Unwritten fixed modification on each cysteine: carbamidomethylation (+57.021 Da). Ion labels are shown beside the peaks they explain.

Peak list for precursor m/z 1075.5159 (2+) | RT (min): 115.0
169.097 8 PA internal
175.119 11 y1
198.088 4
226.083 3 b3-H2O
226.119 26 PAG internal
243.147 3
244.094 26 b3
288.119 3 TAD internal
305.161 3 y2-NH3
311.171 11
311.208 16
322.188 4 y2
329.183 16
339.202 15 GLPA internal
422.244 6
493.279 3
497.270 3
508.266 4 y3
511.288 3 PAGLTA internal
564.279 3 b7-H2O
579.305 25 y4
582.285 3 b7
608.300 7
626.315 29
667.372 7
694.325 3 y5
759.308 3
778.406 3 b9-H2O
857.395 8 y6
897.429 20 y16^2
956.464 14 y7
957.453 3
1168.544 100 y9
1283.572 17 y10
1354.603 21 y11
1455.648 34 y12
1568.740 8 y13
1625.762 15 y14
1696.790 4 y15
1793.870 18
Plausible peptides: {"EGGLPAGLTADPDVYDAWFR": "99%"}
Elemental formula: C98H140N24O31
Theoretical neutral mass: 2149.0116 Da
Mass error: +2.6 ppm
Bonds covered: 16 of 19
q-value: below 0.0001
Protein match: Addiction module antitoxin, RelB/DinJ family (Pden_3591, A1B815)
Residues: 45-64
Observed mass: 2149.017 Da
Order not shown by the fragments: E1-G3, P12-D13

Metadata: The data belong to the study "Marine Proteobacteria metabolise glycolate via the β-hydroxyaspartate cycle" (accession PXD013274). The sample comes from Paracoccus denitrificans PD1222. Conditions of this sample: strain: PD1222; material: cells; time: mid-exponential phase; extract: SDS lysate, tryptic peptides (SP3). Digestion: trypsin. Measured on Q Exactive.